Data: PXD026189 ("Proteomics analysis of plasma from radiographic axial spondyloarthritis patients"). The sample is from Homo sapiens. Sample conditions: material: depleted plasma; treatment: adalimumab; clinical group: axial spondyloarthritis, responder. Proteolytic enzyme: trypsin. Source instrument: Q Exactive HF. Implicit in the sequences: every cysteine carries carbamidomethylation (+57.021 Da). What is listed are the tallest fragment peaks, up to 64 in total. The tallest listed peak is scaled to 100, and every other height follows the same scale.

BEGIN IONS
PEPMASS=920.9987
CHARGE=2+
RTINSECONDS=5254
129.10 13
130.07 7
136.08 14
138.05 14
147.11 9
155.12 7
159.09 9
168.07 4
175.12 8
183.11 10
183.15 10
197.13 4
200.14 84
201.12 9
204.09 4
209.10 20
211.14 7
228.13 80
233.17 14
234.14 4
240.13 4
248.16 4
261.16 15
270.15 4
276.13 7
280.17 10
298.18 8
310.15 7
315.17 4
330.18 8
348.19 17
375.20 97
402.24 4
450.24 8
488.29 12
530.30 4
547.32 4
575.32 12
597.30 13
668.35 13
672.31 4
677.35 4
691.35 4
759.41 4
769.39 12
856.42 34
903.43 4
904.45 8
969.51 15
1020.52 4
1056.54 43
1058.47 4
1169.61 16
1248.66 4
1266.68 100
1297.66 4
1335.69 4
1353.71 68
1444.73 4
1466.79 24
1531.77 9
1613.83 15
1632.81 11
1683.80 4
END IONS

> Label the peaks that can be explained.
  147.11 y1 +K
  248.16 y2 +T
  450.24 y4 +AM
  597.30 y5 +F
  668.35 y6 +A
  769.39 y7 +T
  856.42 y8 +S
  969.51 y9 +I
  1056.54 y10 +S
  1266.68 y12 +PL
  1353.71 y13 +S
  677.35 y13 2+
  1466.79 y14 +L
  228.13 b2 +NI
  375.20 b3 +F
  488.29 b4 +L
  575.32 b5 +S
  129.10 y1-H2O
  1248.66 y12-H2O
  1335.69 y13-H2O
  200.14 a2
  547.32 a5
  183.11 int. LS-H2O
  183.15 int. PL-CO
  201.12 int. LS
  211.14 int. PL
  233.17 int. IF-CO
  261.16 int. IF
  280.17 int. LSP-H2O
  298.18 int. LSP
  330.18 int. FLS-H2O
  348.19 int. FLS

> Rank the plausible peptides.
NIFLSPLSISTAFAMTK, probability 99%

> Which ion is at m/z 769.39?
m/z: 769.39 | Ion: y7 | Description: the last 7 residues (TAFAMTK), charge 1+

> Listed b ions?
b2, b3, b4 and b5.